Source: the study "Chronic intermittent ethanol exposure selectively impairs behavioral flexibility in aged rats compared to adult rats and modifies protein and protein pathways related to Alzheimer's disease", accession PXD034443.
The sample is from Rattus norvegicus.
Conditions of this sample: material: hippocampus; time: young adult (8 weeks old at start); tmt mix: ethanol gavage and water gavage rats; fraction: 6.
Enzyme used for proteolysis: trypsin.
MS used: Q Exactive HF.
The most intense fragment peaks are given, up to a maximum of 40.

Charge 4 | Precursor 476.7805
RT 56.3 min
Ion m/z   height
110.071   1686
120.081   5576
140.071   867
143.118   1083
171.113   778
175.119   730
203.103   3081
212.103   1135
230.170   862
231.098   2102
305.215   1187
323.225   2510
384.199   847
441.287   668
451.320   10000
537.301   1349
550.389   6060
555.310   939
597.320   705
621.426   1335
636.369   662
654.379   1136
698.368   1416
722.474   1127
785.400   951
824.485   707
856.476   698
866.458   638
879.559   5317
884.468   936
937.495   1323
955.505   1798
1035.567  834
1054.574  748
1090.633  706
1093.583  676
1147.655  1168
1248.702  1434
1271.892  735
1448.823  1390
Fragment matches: 451.320 [y_1 +K(tmtpro)], 550.389 [y_2 +V], 621.426 [y_3 +A], 722.474 [y_4 +T], 698.368 [b_3 +(tmtpro)-TEY], 785.400 [b_4 +S], 884.468 [b_5 +V], 955.505 [b_6 +A], 1054.574 [b_7 +V], 866.458 [b_5-H2O], 937.495 [b_6-H2O], 856.476 [a_5], 305.215 [intact tag]
Peptide: (tmtpro)-TEYSVAVQTAVK(tmtpro) 99%
Modifications: a TMTpro tag on the N-terminus and a TMTpro tag on K12
Formula: C73[13C]14H144N16[15N]4O26
Precursor error: +0.9 ppm
Explained intensity: 42%
Bond coverage: 9 of 11
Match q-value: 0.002
Taxon: Rattus norvegicus
Order not shown by the fragments: T1-Y3